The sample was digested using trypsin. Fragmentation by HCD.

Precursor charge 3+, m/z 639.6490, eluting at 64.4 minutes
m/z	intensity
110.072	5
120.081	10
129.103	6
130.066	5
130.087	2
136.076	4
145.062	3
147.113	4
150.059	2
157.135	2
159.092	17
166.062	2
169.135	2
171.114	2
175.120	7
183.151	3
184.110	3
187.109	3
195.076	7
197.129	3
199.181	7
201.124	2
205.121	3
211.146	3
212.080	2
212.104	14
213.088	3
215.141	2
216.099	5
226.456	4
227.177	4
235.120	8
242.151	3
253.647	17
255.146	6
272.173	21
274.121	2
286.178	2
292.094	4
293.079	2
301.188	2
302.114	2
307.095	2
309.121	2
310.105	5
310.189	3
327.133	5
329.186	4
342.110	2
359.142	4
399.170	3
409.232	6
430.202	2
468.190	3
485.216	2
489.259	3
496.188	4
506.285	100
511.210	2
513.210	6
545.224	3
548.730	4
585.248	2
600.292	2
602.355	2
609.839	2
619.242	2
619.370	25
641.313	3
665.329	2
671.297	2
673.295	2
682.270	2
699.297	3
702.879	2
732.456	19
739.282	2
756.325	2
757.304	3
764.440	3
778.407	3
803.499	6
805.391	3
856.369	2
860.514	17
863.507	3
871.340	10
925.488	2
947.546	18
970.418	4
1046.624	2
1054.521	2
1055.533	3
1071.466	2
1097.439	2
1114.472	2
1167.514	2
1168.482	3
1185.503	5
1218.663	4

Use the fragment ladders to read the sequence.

The precursor's neutral mass is 1915.925 Da, given m/z 639.6490 and charge 3+.

For the y series, read from the C-terminus and start from water plus a proton (19.018):
y1 175.120: +156.102 = R
y2 272.173: +97.053 = P
y3 409.232: +137.059 = H
y4 506.285: +97.053 = P
y5 619.370: +113.085 = L/I
y6 732.456: +113.086 = L/I
y7 803.499: +71.043 = A
y8 860.514: +57.015 = G
y9 947.546: +87.032 = S
y10 1046.624: +99.078 = V
y12 1218.663: +172.039 = a gap that fits D + G (order open)
Between the last y ion and the whole peptide (MH+): 698.27 = residues not identified by this step

b ladder as read from the N-terminus, with a proton (1.007) as the base:
b2 212.104: +211.097 = a gap that fits N + P (order open)
b3 327.133: +115.029 = D
b4 513.210: +186.077 = W
b5 699.297: +186.087 = W
b7 871.340: +172.043 = a gap that fits D + G (order open)
b8 970.418: +99.078 = V
b10 1114.472: +144.054 = a gap that fits G + S (order open)
b11 1185.503: +71.031 = A

Combined: [211.097 Da]DWW[172.043 Da]VSGALLPHPR. These steps give only the mass of each gap. Each L may be isoleucine.

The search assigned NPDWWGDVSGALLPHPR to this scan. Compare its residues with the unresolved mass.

The gap of 211.097 is NP, calculated 211.096.
The gap of 172.043 is GD, calculated 172.048.
Peptide mass: 1915.933 Da (calculated).

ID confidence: secure, 99%
Matched peaks:
110.072  immonium H
145.062  SG internal
159.092  immonium W
175.120  y1
183.151  LP-28 internal
184.110  a2
187.109  VS internal
195.076  b2-17
199.181  LL-28 internal
205.121  y3^2
211.146  LP internal
212.104  b2
213.088  PD internal
216.099  SGA internal
227.177  LL internal
235.120  PH internal
242.151  GAL internal
253.647  y4^2
255.146  y2-17
272.173  y2
274.121  DW-28 internal
302.114  DW internal
309.121  b3-18
310.105  b3-17
310.189  y5^2
327.133  b3
329.186  SGAL internal
399.170  PDW internal
409.232  y3
485.216  a4
489.259  y4-17
496.188  b4-17
506.285  y4
513.210  b4
585.248  PDWW internal
609.839  y12^2
619.370  y5
671.297  a5
682.270  b5-17
699.297  b5
702.879  y13^2
732.456  y6
739.282  b6-17
803.499  y7
860.514  y8
871.340  b7
947.546  y9
970.418  b8
1046.624  y10
1097.439  b10-17
1114.472  b10
1168.482  b11-17
1185.503  b11
1218.663  y12